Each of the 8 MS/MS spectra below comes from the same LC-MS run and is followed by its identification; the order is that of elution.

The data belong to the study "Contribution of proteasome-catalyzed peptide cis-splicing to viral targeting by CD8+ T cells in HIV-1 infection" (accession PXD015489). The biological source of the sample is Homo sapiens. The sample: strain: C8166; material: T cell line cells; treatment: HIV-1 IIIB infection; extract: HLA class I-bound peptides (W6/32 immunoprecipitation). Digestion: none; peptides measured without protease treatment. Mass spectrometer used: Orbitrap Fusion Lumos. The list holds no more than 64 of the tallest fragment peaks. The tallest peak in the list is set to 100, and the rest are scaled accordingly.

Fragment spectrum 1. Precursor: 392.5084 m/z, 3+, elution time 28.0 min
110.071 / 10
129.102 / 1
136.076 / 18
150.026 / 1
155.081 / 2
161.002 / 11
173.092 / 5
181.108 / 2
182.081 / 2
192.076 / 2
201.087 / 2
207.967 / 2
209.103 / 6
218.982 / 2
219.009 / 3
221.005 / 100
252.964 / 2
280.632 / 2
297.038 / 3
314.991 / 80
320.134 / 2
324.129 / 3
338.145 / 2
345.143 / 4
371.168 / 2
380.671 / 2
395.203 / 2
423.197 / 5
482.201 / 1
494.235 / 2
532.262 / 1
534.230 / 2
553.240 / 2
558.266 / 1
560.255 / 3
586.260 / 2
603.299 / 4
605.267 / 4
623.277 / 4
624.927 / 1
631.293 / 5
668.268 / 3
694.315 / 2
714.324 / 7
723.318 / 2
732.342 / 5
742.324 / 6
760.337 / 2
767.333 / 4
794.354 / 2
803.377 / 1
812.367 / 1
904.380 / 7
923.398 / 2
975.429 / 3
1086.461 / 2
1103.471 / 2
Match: AEAHVDAHYY
Assignment confidence: near certain, 99%
Intensity explained: 21%
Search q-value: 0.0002
Fragment annotation: 110.071 imm(H), 136.076 imm(Y), 173.092 a_2, 182.081 y_1, 201.087 b_2, 320.134 int(EAH-H2O), 324.129 int(DAH), 338.145 int(EAH), 345.143 y_2, 423.197 int(AHVD), 482.201 y_3, 553.240 y_4, 605.267 b_6-H2O, 623.277 b_6, 668.268 y_5, 694.315 b_7, 767.333 y_6, 975.429 y_8, 1086.461 y_9-H2O

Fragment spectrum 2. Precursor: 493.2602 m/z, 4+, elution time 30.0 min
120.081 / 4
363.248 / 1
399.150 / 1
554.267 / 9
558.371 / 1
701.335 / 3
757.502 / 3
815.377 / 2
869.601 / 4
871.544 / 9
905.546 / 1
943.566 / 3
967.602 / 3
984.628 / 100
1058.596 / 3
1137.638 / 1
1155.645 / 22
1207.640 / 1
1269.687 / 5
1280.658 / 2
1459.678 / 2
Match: RPANDFNPDADAKALRKA
Assignment confidence: very likely, 90%
Intensity explained: 32%
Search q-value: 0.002
Fragment annotation: 120.081 imm(F), 399.150 int(PDAD), 554.267 b_5, 558.371 y_5, 701.335 b_6, 757.502 y_7, 815.377 b_7, 943.566 y_9, 1058.596 y_10, 1137.638 y_11-H2O, 1155.645 y_11, 1269.687 y_12

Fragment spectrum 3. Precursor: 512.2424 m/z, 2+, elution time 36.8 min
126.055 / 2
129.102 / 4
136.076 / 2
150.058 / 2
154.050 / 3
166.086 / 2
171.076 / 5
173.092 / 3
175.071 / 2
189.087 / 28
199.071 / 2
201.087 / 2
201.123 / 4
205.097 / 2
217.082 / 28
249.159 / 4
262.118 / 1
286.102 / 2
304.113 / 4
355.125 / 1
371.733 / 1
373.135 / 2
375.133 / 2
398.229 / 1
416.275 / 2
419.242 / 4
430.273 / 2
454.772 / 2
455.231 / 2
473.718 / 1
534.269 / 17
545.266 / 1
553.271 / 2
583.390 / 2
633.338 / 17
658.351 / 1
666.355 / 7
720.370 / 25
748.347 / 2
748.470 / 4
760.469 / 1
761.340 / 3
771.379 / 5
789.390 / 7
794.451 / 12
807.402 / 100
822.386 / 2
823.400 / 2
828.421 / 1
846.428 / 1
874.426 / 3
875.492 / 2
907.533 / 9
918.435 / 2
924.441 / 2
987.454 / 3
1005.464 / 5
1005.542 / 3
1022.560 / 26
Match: SESSVDRLM
Assignment confidence: near certain, 99%
Intensity explained: 64%
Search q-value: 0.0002
Fragment annotation: 150.058 y_1, 175.071 int(SS), 189.087 a_2, 199.071 b_2-H2O, 217.082 b_2, 286.102 b_3-H2O, 304.113 b_3, 373.135 b_4-H2O, 419.242 y_3, 534.269 y_4, 633.338 y_5, 720.370 y_6, 761.340 b_7, 789.390 y_7-H2O, 807.402 y_7, 846.428 a_8, 874.426 b_8, 918.435 y_8-H2O

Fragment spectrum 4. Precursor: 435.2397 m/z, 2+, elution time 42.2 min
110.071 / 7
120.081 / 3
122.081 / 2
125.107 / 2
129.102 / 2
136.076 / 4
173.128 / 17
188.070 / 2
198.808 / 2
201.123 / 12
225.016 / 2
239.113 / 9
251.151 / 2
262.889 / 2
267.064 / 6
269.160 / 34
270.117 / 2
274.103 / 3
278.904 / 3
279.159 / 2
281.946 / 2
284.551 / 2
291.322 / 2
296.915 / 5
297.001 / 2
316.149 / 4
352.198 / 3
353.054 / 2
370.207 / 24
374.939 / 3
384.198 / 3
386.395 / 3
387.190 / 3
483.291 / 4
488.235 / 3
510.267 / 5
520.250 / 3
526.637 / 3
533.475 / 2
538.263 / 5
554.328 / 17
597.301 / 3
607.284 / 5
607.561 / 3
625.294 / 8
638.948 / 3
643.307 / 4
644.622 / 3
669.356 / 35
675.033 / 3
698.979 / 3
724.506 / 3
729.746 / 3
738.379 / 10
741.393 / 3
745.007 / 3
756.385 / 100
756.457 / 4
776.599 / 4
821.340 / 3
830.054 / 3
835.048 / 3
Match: ISDAITHL
Assignment confidence: near certain, 99%
Intensity explained: 67%
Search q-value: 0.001
Fragment annotation: 110.071 imm(H), 173.128 a_2, 201.123 b_2, 239.113 int(TH), 251.151 y_2-H2O, 269.160 y_2, 274.103 int(SDA), 316.149 b_3, 352.198 y_3-H2O, 370.207 y_3, 387.190 b_4, 483.291 y_4, 554.328 y_5, 669.356 y_6, 738.379 b_7, 756.385 y_7

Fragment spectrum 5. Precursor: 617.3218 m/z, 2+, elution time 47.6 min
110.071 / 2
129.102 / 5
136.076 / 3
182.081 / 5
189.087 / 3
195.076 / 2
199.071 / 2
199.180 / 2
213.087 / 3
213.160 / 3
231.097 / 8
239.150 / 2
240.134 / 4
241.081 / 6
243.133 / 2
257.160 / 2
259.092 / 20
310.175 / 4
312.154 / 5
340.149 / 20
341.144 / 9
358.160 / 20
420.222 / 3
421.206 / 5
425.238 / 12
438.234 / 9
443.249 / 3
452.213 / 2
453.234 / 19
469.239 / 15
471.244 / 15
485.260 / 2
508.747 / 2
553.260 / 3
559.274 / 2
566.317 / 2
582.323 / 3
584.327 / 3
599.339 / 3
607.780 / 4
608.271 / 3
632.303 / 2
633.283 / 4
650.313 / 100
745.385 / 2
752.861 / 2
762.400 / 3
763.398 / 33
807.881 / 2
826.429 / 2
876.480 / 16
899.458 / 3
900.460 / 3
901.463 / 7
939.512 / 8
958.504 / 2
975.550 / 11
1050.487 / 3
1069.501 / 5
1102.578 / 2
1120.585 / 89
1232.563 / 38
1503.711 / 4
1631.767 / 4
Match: EEVLIPDQKY
Assignment confidence: near certain, 99%
Intensity explained: 60%
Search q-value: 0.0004
Fragment annotation: 136.076 imm(Y), 182.081 y_1, 213.087 int(PD), 213.160 int(VL), 231.097 a_2, 241.081 b_2-H2O, 257.160 int(QK), 259.092 b_2, 310.175 y_2, 340.149 b_3-H2O, 341.144 int(PDQ), 358.160 b_3, 420.222 y_3-H2O, 421.206 y_3-NH3, 438.234 y_3, 443.249 a_4, 453.234 b_4-H2O, 469.239 int(PDQK), 471.244 b_4, 553.260 y_4, 566.317 b_5-H2O, 584.327 b_5, 632.303 y_5-H2O, 633.283 y_5-NH3, 650.313 y_5, 745.385 y_6-H2O, 763.398 y_6, 876.480 y_7, 975.550 y_8

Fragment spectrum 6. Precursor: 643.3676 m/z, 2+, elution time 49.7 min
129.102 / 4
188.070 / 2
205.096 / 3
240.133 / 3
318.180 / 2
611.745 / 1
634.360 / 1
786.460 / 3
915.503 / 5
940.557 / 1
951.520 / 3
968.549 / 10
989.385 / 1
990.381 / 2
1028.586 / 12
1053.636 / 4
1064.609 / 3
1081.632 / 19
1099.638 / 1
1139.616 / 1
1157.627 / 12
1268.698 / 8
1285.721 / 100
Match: KEIEQRLALW
Assignment confidence: near certain, 99%
Intensity explained: 90%
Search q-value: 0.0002
Fragment annotation: 205.096 y_1, 240.133 b_2-H2O, 318.180 y_2, 634.360 p-H2O^2+, 786.460 y_6, 915.503 y_7, 940.557 a_8, 951.520 b_8-NH3, 968.549 b_8, 1028.586 y_8, 1053.636 a_9, 1064.609 b_9-NH3, 1081.632 b_9, 1139.616 y_9-H2O, 1157.627 y_9, 1285.721 p

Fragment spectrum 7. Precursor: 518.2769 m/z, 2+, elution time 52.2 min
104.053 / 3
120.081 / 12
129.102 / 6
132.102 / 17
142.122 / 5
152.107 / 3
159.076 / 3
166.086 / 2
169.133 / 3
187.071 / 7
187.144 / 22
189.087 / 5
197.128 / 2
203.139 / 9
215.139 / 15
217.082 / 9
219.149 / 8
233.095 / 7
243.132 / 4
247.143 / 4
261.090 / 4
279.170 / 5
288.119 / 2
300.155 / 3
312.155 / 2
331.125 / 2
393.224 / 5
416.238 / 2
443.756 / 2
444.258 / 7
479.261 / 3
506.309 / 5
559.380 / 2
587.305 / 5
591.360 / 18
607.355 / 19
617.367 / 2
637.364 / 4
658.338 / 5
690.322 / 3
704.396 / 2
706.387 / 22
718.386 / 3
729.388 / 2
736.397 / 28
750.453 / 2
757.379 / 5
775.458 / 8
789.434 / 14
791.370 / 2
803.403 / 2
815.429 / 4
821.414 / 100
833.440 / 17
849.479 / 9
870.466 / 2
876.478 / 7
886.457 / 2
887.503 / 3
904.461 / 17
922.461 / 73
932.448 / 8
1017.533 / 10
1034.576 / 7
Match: LTDDGRVFL
Assignment confidence: near certain, 99%
Intensity explained: 54%
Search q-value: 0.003
Fragment annotation: 120.081 imm(F), 132.102 y_1, 187.144 a_2, 189.087 int(TD-CO), 197.128 b_2-H2O, 215.139 b_2, 217.082 int(TD), 219.149 int(VF-CO), 247.143 int(VF), 279.170 y_2, 312.155 b_3-H2O, 591.360 y_5, 706.387 y_6, 729.388 a_7, 757.379 b_7, 803.403 y_7-H2O, 821.414 y_7, 922.461 y_8
Another precursor seems to contribute: GEIETIARF/2 at m/z 518.28, with 166.086 y_1, 187.071 b_2, 300.155 b_3, 393.224 y_3, 506.309 y_4, 607.355 y_5, 736.397 y_6, 849.479 y_7, 870.466 b_8

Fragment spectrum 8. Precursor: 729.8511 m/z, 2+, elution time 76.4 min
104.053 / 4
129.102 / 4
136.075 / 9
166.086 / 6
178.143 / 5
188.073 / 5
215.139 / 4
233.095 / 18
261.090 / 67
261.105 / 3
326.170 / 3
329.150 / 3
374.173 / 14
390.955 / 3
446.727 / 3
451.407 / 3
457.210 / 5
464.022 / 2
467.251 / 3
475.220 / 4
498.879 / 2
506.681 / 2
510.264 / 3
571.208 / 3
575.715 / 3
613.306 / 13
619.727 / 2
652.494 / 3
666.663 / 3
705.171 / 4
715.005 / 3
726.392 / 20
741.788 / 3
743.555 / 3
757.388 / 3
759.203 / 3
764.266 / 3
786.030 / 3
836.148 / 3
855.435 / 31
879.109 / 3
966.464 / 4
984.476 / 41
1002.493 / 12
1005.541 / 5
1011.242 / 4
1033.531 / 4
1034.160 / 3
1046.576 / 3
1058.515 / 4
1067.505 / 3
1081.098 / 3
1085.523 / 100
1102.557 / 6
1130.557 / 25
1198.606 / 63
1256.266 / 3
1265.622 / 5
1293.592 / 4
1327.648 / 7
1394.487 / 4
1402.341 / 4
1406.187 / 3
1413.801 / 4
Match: MEITEELRQYF
Assignment confidence: near certain, 99%
Intensity explained: 77%
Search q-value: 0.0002
Fragment annotation: 104.053 imm(M), 136.075 imm(Y), 166.086 y_1, 215.139 int(IT), 233.095 a_2, 261.090 b_2, 329.150 y_2, 374.173 b_3, 457.210 y_3, 475.220 b_4, 613.306 y_4, 726.392 y_5, 855.435 y_6, 966.464 y_7-H2O, 984.476 y_7, 1002.493 b_8, 1067.505 y_8-H2O, 1085.523 y_8, 1102.557 a_9, 1130.557 b_9, 1198.606 y_9, 1327.648 y_10